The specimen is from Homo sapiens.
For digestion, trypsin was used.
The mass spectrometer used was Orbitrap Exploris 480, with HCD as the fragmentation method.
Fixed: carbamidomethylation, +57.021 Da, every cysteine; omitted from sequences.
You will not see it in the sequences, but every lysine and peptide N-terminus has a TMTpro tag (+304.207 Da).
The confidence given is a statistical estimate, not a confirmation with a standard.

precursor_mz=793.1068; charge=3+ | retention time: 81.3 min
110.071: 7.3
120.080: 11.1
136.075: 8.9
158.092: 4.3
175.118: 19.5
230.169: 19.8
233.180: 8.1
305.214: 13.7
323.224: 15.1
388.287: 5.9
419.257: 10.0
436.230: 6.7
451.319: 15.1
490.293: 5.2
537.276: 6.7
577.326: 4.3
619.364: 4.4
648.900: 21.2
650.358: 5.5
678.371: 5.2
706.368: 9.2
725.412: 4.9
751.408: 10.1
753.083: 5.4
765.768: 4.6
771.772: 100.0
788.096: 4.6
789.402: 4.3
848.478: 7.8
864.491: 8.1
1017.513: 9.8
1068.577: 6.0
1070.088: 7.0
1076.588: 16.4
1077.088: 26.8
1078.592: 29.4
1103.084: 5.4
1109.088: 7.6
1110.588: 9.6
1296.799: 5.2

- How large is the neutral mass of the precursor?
  Taking the proton mass 1.00728 off the m/z and then multiplying by 3 gives 2376.299 Da.

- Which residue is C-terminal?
  Arginine [R].

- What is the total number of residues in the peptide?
  Residues: 15.

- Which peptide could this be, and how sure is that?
  1) NASEM[+15.9949]IDKLTLTFNR (99%)

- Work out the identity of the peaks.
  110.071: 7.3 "?"
120.080: 11.1 "imm F"
136.075: 8.9 "?"
158.092: 4.3 "y1-NH3"
175.118: 19.5 "y1"
230.169: 19.8 "?"
233.180: 8.1 "?"
305.214: 13.7 "whole tag"
323.224: 15.1 "?"
388.287: 5.9 "?"
419.257: 10.0 "b1"
436.230: 6.7 "y3"
451.319: 15.1 "?"
490.293: 5.2 "b2"
537.276: 6.7 "y4"
577.326: 4.3 "b3"
619.364: 4.4 "?"
648.900: 21.2 "y8²⁺"
650.358: 5.5 "y5"
678.371: 5.2 "a4"
706.368: 9.2 "b4"
725.412: 4.9 "?"
751.408: 10.1 "y6"
753.083: 5.4 "?"
765.768: 4.6 "?"
771.772: 100.0 "prec-CH4SO³⁺"
788.096: 4.6 "?"
789.402: 4.3 "b5-CH4SO"
848.478: 7.8 "?"
864.491: 8.1 "y7"
1017.513: 9.8 "b7-CH4SO"
1068.577: 6.0 "?"
1070.088: 7.0 "?"
1076.588: 16.4 "?"
1077.088: 26.8 "?"
1078.592: 29.4 "?"
1103.084: 5.4 "?"
1109.088: 7.6 "?"
1110.588: 9.6 "?"
1296.799: 5.2 "y8"

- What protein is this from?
  ATP synthase F(1) complex subunit gamma, mitochondrial (ATP5F1C, P36542), residues 263 to 277.

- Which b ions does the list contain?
  b1, b2, b3 and b4.

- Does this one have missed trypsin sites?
  No cut occurred after K8, so the count is 1.